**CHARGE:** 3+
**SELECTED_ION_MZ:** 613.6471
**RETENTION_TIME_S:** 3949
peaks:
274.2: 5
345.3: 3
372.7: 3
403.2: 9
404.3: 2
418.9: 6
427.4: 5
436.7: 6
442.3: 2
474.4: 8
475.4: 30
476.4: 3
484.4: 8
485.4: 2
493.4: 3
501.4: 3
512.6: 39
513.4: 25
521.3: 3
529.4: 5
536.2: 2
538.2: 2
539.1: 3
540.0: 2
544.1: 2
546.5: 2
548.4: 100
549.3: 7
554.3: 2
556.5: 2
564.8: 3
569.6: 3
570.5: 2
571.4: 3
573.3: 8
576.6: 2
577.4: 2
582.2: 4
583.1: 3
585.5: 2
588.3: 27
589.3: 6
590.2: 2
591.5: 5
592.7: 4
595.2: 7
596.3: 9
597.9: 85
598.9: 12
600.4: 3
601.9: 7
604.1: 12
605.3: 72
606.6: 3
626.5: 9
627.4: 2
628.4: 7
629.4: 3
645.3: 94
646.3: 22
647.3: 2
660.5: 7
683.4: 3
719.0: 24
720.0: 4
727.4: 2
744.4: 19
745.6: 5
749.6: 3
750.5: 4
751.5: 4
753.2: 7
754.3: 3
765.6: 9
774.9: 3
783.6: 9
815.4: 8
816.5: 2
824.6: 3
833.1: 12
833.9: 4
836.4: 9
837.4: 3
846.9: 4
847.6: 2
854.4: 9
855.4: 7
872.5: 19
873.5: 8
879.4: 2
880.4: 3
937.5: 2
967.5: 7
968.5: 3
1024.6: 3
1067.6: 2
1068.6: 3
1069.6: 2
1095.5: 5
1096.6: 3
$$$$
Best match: [+229.1629]-EC[+57.0215]YATIGAVGNAEVR
Match confidence: 99%
Chemical formula: C75[13C]4H128N21[15N]O26S
Share of listed intensity explained: 58%
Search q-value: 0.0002
Observed mass: 1837.919 Da
Peaks accounted for: 274.2 (y2) | 372.7 (y7^2+) | 403.2 (y3) | 404.3 (y3 iso1) | 436.7 (y9^2+) | 484.4 (y10-18^2+ or b6^2+) | 512.6 (b7^2+) | 548.4 (b8^2+) | 588.3 (y5) | 589.3 (y5 iso1) | 597.9 (b9^2+) | 626.5 (b10^2+) | 645.3 (y6) | 646.3 (y6 iso1) | 719.0 (b12^2+) | 744.4 (y7) | 745.6 (y7 iso1) | 783.6 (b13^2+) | 815.4 (y8) | 816.5 (y8 iso1) | 833.1 (b14^2+) | 836.4 (b5-18) | 837.4 (b5-18 iso1) | 854.4 (b5) | 872.5 (y9) | 873.5 (y9 iso1) | 1024.6 (b7) | 1095.5 (b8) | 1096.6 (b8 iso1)

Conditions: The specimen is from Synechococcus elongatus PCC 7942 = FACHB-805. Pellet and supernatant proteins chloroform-methanol extracted, trypsin digested, TMT labelled and fractionated; nano C18 Reprosil column, 180 min ACN gradient, Orbitrap Fusion Lumos DDA top20 HCD. Sample conditions: strain: PCC 7942; time: dawn; extract: soluble supernatant fraction. Digestion: trypsin. Mass spectrometer: Orbitrap Fusion Lumos. Fragmentation method: CID. Expect fragment mass errors of up to 0.5 m/z.